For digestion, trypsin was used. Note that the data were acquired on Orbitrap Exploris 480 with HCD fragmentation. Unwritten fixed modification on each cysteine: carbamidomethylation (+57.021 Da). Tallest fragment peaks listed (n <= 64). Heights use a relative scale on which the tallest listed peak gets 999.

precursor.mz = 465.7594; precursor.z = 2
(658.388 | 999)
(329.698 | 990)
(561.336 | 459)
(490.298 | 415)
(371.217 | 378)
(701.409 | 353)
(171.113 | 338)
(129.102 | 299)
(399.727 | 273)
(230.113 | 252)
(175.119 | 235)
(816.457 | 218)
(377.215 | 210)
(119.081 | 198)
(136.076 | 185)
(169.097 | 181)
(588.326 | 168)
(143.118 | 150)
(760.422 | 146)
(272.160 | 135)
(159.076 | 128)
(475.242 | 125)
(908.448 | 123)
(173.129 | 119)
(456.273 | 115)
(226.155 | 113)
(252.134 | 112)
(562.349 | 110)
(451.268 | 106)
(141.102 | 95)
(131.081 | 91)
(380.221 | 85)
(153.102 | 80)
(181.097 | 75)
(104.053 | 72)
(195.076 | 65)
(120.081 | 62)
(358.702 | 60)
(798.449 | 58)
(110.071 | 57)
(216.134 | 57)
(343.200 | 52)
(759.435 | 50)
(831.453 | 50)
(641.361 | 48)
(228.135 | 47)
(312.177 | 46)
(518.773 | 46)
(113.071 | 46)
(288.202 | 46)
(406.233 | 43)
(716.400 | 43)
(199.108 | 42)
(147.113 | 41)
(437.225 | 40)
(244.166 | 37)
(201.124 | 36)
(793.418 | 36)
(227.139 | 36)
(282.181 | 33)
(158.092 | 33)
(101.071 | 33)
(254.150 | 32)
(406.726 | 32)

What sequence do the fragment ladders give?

Precursor: m/z 465.7594; charge: 2+; neutral mass: 929.504 Da.

y series, read from the C-terminus, starting from water plus a proton (19.018):
y1 175.119: +156.101 = R
y2 312.177: +137.058 = H
y3 475.242: +163.065 = Y
y4 588.326: +113.084 = L/I
y5 701.409: +113.083 = L/I
MH+ exceeds the last y ion by 229.10, corresponding to a gap that may be Q + T (this step gives no order)

The b-ion series, read from the N-terminus, with a start of 1.007 (one proton):
b2 230.113: +229.106 = a gap that may be Q + T (this step gives no order)
b3 343.200: +113.087 = L/I

Reading, N- to C-terminus: [229.106]LLYHR (unresolved stretches are given as masses). L stands for leucine or isoleucine, which have the same mass.

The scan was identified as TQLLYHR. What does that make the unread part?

TQ weighs 229.106, for the gap of 229.106.
The whole peptide comes to 929.508 Da, against 929.504 measured.

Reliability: very strong, 98%
Ion assignments: 175.119 (y1), 312.177 (y2), 475.242 (y3), 588.326 (y4), 701.409 (y5), 230.113 (b2), 343.200 (b3), 158.092 (y1-NH3), 406.726 (y6-NH3++), 101.071 (Q immonium), 110.071 (H immonium), 136.076 (Y immonium)